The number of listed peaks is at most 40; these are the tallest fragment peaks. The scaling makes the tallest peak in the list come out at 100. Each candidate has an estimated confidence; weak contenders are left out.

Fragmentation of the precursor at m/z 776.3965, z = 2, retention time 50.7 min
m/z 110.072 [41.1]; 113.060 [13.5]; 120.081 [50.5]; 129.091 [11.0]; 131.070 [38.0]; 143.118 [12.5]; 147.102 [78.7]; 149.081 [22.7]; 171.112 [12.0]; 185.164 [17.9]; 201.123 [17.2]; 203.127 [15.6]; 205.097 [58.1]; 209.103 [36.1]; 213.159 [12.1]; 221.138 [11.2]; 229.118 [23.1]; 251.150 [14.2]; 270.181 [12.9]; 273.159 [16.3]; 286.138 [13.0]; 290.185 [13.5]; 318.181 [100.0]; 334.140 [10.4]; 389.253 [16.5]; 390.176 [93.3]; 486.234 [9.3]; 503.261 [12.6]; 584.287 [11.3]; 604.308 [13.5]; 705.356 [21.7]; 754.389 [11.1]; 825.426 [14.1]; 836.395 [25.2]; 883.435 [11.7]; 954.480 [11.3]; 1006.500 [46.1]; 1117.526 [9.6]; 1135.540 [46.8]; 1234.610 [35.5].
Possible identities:
  FGIVEGLMTTIHAY, 99%
Mods: none | Theoretical neutral mass: 1550.7803 Da | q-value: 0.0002 | Observed mass: 1550.778 Da | Cleavage: one end was not made by the enzyme | Residues whose order the peaks leave open: F1-G2, G6-L7, H12-Y14
Identified fragments: {"imm. H": 110.072, "imm. F": 120.081, "int GI-CO": 143.118, "int GI": 171.112, "int IV-CO": 185.164, "int VE-CO": 201.123, "b2": 205.097, "int HA": 209.103, "int IV": 213.159, "int VE": 229.118, "int IH": 251.150, "int GIV": 270.181, "int VEG": 286.138, "a3": 290.185, "b3": 318.181, "int MTT": 334.140, "y3": 390.176, "y4": 503.261, "y5": 604.308, "y6": 705.356, "y7": 836.395, "y9": 1006.500, "y10-H2O": 1117.526, "y10": 1135.540, "y11": 1234.610}

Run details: Cleaved with trypsin. MS/MS on Q Exactive HF, fragmentation by HCD.